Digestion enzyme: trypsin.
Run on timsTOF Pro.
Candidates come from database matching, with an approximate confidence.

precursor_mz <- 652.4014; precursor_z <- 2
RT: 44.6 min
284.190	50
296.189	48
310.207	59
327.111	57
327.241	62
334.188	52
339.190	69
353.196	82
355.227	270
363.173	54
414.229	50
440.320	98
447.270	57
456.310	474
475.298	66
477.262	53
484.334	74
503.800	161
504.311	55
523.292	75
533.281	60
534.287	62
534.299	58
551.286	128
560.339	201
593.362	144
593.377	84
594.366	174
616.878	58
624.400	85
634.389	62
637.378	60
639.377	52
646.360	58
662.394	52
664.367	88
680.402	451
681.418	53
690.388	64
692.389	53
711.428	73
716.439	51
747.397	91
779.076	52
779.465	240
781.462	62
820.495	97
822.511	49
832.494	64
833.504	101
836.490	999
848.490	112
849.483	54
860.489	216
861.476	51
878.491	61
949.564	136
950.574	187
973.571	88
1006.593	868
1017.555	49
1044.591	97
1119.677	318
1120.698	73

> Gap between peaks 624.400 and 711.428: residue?
The distance between the peaks is 87.028, which fits the residue mass of serine (S), 87.032.

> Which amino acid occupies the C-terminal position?
That is lysine (K).

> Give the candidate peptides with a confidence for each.
ALIGLGVSHPVLK (prob. 0.99)

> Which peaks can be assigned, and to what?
{"456.310": "y4", "593.377": "y5", "680.402": "y6", "779.465": "y7", "836.490": "y8", "949.564": "y9", "475.298": "y9^2", "1006.593": "y10", "503.800": "y10^2", "1119.677": "y11", "560.339": "y11^2", "616.878": "y12^2", "355.227": "b4", "624.400": "b7", "711.428": "b8", "848.490": "b9", "1044.591": "b11", "662.394": "y6-18", "820.495": "a9", "310.207": "int(PVL)"}